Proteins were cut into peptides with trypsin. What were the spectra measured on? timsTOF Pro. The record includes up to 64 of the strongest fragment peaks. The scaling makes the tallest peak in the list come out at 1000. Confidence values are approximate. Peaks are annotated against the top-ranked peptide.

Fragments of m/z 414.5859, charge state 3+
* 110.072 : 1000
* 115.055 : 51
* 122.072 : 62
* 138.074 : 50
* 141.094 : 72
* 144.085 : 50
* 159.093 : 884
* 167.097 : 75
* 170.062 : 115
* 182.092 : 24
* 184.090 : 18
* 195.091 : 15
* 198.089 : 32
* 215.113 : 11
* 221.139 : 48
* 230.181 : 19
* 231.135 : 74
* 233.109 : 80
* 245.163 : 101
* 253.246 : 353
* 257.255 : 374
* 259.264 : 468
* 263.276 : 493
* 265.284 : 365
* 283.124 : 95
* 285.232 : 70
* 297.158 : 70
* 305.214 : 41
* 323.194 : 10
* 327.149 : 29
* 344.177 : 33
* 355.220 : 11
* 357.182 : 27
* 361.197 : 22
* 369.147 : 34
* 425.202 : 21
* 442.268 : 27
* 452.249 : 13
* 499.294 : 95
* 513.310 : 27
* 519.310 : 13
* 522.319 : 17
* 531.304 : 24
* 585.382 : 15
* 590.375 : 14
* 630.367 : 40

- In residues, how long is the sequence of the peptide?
  8 residues in total.

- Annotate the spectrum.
  y2 +WR (361.197) | y4 +GL (531.304) | y5 +V (630.367) | b1 +(+304.21)-H (442.268) | b2 +G (499.294) | y2-NH3 (344.177) | imm(H) (110.072) | imm(W) (159.093) | intact tag (305.214)

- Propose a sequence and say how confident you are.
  {"(+304.21)-HGLVGLWR": "fairly high"}

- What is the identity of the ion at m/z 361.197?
  Ion y2 is the peak at m/z 361.197: the last 2 residues (WR), charge 1+.

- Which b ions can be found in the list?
  b1 and b2.

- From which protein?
  Solute carrier family 25 member 35 (Slc25a35, G3GY50), residues 160 to 167.